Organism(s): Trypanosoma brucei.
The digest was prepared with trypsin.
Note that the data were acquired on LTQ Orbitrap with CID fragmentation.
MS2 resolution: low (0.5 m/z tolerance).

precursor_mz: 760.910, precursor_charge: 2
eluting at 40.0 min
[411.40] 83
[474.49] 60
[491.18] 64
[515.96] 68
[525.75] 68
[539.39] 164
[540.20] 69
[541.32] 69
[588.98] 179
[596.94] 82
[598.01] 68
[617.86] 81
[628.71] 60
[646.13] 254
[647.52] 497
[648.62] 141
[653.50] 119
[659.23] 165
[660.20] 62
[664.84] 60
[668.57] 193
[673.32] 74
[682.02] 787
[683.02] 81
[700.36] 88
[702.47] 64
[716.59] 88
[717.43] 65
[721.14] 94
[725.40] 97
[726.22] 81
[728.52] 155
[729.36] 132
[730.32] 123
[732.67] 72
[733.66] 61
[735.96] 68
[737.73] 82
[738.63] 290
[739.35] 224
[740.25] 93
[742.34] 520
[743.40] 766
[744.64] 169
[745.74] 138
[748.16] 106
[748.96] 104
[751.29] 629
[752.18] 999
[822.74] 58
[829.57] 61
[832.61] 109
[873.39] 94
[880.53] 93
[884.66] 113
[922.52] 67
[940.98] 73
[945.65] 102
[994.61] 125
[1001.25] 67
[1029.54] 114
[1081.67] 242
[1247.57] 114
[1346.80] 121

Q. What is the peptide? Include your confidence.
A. ASPALSNLVEQHVR (confidence 0.99)

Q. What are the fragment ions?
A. 411.40 = y3; 539.39 = y4; 540.20 = y4 M+1; 682.02 = y12^2+; 725.40 = y13^2+; 752.18 = prec-H2O^2+; 880.53 = y7; 994.61 = y8; 1081.67 = y9; 1247.57 = b12; 1346.80 = b13

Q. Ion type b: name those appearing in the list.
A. b12 and b13.

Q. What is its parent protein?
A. NOT1 (Tb10.70.6450, Q38C90), residues 1676 to 1689.

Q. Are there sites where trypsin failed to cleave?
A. None.